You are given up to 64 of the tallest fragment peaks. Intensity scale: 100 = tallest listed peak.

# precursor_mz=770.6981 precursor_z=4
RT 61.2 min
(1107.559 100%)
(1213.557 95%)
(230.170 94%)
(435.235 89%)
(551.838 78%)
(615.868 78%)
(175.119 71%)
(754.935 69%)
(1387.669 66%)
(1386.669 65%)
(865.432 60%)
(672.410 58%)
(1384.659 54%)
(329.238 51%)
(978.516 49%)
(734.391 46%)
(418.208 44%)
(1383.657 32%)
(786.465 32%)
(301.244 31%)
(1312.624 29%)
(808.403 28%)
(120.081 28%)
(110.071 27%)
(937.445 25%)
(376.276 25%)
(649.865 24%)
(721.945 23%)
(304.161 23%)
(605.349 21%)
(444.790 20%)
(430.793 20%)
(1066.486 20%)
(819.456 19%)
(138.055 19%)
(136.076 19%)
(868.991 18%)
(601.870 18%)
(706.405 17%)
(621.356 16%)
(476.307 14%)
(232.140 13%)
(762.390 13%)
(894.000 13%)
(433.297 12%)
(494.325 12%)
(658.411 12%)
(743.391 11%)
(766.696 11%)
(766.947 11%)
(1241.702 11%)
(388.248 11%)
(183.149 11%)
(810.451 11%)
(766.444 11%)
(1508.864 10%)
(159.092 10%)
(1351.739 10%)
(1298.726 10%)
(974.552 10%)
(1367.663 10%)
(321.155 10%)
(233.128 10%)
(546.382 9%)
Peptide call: (+229.16)-K(+229.16)MGLVDQLVEPLGPGIK(+229.16)SPEER, 99%
Modifications: a TMT 6/10/11-plex tag on the N-terminus, a TMT 6/10/11-plex tag on K1 and a TMT 6/10/11-plex tag on K17
Chemical formula: C129[13C]12H238N31[15N]3O39S
Explained intensity: 38%
Bond coverage: 14 of 21
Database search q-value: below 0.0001
Organism: Mus musculus
Order not fixed by the main ion series: K1-G3, P14-I16, K17-E20
Marked peaks:
m/z 175.119: y1
m/z 230.170: cleaved tag
m/z 304.161: y2
m/z 388.248: b3(2+)
m/z 444.790: b4(2+)
m/z 494.325: b5(2+)
m/z 551.838: b6(2+)
m/z 615.868: b7(2+)
m/z 621.356: y9(2+)
m/z 649.865: y10(2+)
m/z 672.410: b8(2+)
m/z 706.405: y11(2+)
m/z 721.945: b9(2+)
m/z 754.935: y12(2+)
m/z 766.444: prec-17(4+)
m/z 766.696: prec-17(4+) iso1
m/z 766.947: prec-17(4+) iso2
m/z 786.465: b10(2+)
m/z 810.451: y13-18(2+)
m/z 819.456: y13(2+)
m/z 868.991: y14(2+)
m/z 974.552: y6
m/z 1241.702: y9
m/z 1298.726: y10
m/z 1508.864: y12
Probably co-isolated: (+229.16)-VFEEMIEPYR, 2+, precursor 771.40. Ions: y3 435.235, b2 476.307, b3 605.349, b4 734.391, y6 808.403, b5 865.432, y7 937.445, b6 978.516, y8 1066.486, b7 1107.559, y9 1213.557

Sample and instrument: Species of origin: Mus musculus. Sample details: strain: C57BL/6N; sex: male and female mixed in TMT set. Enzyme: trypsin. Note that the data were acquired on Orbitrap Exploris 240 with HCD fragmentation.